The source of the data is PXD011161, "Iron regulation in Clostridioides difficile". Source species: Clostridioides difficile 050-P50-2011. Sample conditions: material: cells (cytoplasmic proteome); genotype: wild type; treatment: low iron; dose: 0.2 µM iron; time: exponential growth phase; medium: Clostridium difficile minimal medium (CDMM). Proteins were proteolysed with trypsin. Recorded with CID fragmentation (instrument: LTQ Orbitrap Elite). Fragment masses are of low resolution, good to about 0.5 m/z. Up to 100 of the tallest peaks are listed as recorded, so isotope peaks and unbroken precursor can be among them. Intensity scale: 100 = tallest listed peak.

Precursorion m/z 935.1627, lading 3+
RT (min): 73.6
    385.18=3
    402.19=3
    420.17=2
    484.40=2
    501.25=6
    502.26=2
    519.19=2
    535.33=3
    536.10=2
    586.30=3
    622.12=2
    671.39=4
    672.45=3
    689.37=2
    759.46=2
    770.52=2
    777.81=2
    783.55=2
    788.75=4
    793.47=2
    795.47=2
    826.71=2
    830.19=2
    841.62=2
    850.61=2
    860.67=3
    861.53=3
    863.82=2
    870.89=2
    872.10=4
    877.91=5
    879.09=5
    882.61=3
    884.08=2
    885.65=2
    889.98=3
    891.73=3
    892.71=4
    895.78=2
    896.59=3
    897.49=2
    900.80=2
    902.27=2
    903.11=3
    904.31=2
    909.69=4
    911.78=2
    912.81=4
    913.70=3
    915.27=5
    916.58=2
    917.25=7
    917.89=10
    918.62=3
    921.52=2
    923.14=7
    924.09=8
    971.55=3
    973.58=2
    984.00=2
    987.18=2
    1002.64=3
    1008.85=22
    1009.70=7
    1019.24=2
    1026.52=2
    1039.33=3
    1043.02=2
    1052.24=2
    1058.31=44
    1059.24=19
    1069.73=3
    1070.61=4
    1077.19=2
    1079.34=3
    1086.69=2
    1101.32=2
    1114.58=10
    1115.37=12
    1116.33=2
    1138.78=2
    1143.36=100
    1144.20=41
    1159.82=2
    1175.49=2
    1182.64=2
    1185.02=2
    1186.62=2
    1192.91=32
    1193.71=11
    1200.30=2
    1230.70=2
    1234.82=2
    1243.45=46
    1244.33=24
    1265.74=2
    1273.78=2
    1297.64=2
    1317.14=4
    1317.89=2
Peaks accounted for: 1069.73 y(10), 793.47 y(15)++, 1008.85 y(19)++, 1058.31 y(20)++, 1114.58 y(21)++, 1143.36 y(22)++, 1192.91 y(23)++, 1243.45 y(24)++, 519.19 b(5), 402.19 b(4)-H2O, 501.25 b(5)-H2O, 671.39 b(7)-H2O
Top hit: NGFTVGIVDDVTNTSLTPSEPIKIASK
Match confidence: near certain
Monoisotopic mass: 2802.4651 Da
Explained intensity: 45%
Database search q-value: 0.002
Protein match: Pyruvate:ferredoxin oxidoreductase (porA_2, A0A9Q7SUT6)
Protein's organism: Clostridioides difficile
Observed mass: 2802.466 Da
Order not fixed by the main ion series: N1-F3, D9-T12, N13-T17, P18-K27